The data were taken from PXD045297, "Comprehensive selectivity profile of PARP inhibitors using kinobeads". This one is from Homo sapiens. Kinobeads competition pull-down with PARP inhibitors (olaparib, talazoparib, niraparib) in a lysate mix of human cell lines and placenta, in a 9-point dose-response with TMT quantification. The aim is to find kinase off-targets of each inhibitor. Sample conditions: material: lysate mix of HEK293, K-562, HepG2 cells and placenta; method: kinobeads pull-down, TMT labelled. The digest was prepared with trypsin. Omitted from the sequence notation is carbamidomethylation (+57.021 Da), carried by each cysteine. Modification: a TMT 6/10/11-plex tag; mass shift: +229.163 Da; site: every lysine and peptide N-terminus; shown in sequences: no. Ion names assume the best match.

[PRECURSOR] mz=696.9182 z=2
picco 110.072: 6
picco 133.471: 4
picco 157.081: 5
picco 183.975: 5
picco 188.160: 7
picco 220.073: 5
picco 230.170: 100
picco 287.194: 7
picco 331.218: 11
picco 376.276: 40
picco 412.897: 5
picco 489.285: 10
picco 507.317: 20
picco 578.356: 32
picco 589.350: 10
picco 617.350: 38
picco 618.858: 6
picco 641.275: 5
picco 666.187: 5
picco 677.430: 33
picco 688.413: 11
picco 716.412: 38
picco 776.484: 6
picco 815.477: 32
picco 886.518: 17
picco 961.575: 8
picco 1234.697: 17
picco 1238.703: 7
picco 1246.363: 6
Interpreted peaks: 230.17 is intact tag, 331.22 is b1, 376.28 is y1, 489.29 is b3, 507.32 is y2, 578.36 is y3, 589.35 is a4, 617.35 is b4, 677.43 is y4, 688.41 is prec-NH3++, 716.41 is b5, 776.48 is y5, 815.48 is b6, 886.52 is b7, 961.58 is y7
Possible identities: {"TTGQVVAMK": "confident"}
Modified residues: only the fixed ones
Elemental formula: C55[13C]8H111N13[15N]2O17S
Calculated mass: 1391.8212 Da
Explained intensity: 82%
From protein: Cyclin-dependent kinase 1 (CDK1, P06493)
Measured neutral mass: 1391.822 Da
Residues the ladder does not order: none